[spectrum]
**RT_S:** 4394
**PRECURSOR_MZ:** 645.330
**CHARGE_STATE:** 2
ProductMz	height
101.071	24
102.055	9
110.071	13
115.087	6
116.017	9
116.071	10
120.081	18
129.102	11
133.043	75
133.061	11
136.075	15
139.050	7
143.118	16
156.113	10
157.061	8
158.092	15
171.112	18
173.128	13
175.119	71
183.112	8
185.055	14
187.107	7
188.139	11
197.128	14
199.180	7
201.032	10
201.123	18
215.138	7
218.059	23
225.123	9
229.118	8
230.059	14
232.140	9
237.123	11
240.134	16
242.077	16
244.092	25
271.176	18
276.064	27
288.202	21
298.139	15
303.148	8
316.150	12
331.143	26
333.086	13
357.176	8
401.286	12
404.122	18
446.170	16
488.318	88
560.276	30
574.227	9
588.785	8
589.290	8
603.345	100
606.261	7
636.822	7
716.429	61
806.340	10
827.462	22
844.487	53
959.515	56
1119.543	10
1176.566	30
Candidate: LGC(+57.02)DQIDSLIR
Match confidence: firm
PTMs: carbamidomethylation on C3
Molecular formula: C53H92N16O19S
Intensity explained: 77%
Backbone bonds with an ion: 10 of 10
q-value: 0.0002
Observed mass: 1288.645 Da
Assigned peaks:
101.071  immonium Q
133.043  immonium C(cam)
143.118  a2
158.092  y1-NH3
171.112  b2
173.128  int(SL-CO)
175.119  y1
183.112  int(SL-H2O)
201.123  int(SL)
218.059  int(GC(+57.02))
229.118  int(ID)
244.092  int(DQ)
271.176  y2-NH3
276.064  int(C(+57.02)D)
288.202  y2
298.139  int(IDS-H2O)
303.148  a3
316.150  int(IDS)
331.143  b3
333.086  int(GC(+57.02)D)
357.176  int(DQI)
401.286  y3
404.122  int(C(+57.02)DQ)
446.170  b4
488.318  y4
560.276  y9 2+
574.227  b5
588.785  y10 2+
589.290  y10 2+ M+1
603.345  y5
716.429  y6
827.462  y7-NH3
844.487  y7
959.515  y8
1119.543  y9
1176.566  y10

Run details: This sample is of Brugia malayi origin. The sample: material: microfilariae; time: microfilariae; treatment: PNGase F deglycosylation in 18O water; extract: total tryptic peptides (no enrichment). Digestion was done with trypsin. Measured on Q Exactive (HCD).